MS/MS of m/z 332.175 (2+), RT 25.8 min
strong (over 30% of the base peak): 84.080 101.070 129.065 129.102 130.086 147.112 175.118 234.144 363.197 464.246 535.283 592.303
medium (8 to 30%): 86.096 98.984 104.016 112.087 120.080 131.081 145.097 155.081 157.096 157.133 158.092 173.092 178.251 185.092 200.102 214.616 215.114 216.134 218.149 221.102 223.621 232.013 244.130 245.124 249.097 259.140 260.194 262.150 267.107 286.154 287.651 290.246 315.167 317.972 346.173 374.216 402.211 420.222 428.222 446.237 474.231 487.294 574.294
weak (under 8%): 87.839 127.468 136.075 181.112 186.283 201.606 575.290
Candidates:
#1 AGATTSR, secure, 99%
Formula: C25H46N10O11
Calculated mass: 662.3348 Da
Intensity explained: 49%
Backbone bonds with an ion: 6 of 6
Residues the ladder does not order: none
Annotation:
175.118,y1
262.150,y2
363.197,y3
464.246,y4
535.283,y5
592.303,y6
129.065,b2
200.102,b3
158.092,y1-NH3
245.124,y2-NH3
346.173,y3-NH3
446.237,y4-H2O
223.621,y4-H2O 2+
259.140,y5-H2O 2+
574.294,y6-H2O
287.651,y6-H2O 2+
101.070,a2
145.097,AT-CO internal
155.081,AT-H2O internal
173.092,AT internal
112.087,imm. R-NH3

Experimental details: Sample details: organism: Saccharomyces cerevisiae. Protein cleavage by trypsin. The method of fragmentation was HCD.